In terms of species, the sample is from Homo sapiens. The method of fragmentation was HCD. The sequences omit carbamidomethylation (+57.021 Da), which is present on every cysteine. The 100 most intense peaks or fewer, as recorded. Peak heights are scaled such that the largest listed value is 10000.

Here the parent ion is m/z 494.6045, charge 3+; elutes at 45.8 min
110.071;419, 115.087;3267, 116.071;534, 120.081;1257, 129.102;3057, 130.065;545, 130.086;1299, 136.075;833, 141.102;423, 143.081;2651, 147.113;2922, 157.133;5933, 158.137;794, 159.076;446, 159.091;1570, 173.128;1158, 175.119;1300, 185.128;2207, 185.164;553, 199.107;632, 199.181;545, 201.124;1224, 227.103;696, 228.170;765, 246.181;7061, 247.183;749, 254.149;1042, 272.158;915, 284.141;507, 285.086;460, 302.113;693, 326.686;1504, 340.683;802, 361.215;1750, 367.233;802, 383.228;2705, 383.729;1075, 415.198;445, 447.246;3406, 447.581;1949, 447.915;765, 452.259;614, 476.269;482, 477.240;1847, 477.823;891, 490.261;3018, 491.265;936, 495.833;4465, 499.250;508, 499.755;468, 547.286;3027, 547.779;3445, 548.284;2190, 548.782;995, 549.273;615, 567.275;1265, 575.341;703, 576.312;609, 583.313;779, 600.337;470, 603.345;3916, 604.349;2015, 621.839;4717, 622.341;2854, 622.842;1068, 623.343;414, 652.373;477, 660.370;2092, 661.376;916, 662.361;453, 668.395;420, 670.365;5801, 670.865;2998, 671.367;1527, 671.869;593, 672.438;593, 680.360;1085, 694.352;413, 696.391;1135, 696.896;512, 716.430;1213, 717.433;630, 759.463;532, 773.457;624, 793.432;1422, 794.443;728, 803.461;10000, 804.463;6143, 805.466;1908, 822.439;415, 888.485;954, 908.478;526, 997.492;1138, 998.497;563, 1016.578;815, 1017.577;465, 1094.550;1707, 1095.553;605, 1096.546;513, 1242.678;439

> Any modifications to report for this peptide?
No modification to report.

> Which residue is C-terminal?
Lysine, i.e. K.

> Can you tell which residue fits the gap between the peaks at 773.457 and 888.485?
Between the peaks lies a gap of 115.028, matching aspartate (D), for which the residue mass is 115.027.

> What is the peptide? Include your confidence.
AAPPEKDILWDVK
ID confidence: 0.99
Close rivals: none in contention

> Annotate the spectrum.
- 115.087: a2
- 129.102: y1-H2O
- 130.086: y1-NH3
- 143.081: b2
- 147.113: y1
- 159.091: Imm-W
- 228.170: y2-H2O
- 246.181: y2
- 247.183: y2 isotope
- 415.198: internal-LWD
- 447.246: y11+++
- 447.581: y11+++ isotope
- 447.915: y11+++ 2nd isotope
- 547.286: y4
- 548.284: y4 isotope
- 567.275: internal-PPEKD
- 576.312: b6-H2O
- 621.839: y10++
- 622.341: y10++ isotope
- 622.842: y10++ 2nd isotope
- 623.343: y10++ 3rd isotope
- 660.370: y5
- 661.376: y5 isotope
- 670.365: y11++
- 670.865: y11++ isotope
- 671.367: y11++ 2nd isotope
- 671.869: y11++ 3rd isotope
- 680.360: internal-PPEKDI
- 696.391: internal-PEKDIL
- 773.457: y6
- 794.443: a8
- 822.439: b8
- 888.485: y7
- 1016.578: y8
- 1017.577: y8 isotope
- 1242.678: y10